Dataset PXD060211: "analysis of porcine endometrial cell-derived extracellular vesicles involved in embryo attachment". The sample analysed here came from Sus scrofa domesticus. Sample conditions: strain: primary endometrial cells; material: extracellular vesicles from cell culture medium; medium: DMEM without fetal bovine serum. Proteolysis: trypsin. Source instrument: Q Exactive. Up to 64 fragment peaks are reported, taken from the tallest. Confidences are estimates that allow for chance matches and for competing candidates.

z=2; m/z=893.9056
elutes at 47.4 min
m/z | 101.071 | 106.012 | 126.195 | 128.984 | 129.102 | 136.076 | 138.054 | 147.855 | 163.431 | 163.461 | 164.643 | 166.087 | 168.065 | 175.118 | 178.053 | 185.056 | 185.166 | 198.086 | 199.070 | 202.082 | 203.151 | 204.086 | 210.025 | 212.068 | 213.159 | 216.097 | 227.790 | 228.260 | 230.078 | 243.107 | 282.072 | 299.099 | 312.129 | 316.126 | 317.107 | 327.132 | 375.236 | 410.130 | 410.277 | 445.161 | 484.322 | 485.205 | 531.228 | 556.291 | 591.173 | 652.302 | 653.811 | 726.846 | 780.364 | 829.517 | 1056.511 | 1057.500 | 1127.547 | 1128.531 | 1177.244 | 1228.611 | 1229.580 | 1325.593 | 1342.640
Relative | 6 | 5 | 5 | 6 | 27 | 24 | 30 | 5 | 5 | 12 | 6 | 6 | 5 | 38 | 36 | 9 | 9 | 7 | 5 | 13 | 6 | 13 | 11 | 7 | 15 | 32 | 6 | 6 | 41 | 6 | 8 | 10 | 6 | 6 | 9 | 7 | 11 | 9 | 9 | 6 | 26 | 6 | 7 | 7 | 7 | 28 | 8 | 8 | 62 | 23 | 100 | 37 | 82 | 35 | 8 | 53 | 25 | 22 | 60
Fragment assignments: imm Q (101.071); imm Y (136.076); y1 (175.118); int SQ-H2O (198.086); a2 (202.082); b2-H2O (212.068); int SQ (216.097); b2 (230.078); int QN (243.107); b3-H2O (299.099); b3 (317.107); y3 (375.236); b4 (445.161); y5 (652.302); y12-H2O++ (726.846); y6 (780.364); y8 (1056.511); y9 (1127.547); y10 (1228.611); y11-NH3 (1325.593); y11 (1342.640)
Matches:
1. DNSQNTAYLQM(diox)NSLR: very likely, 85%
Mods: dioxidation on M11
Monoisotopic mass: 1785.7952 Da
Explained intensity: 57%
Observed mass: 1785.797 Da
Order not fixed by the main ion series: D1-N2, Y8-L9, M11-N12, S13-L14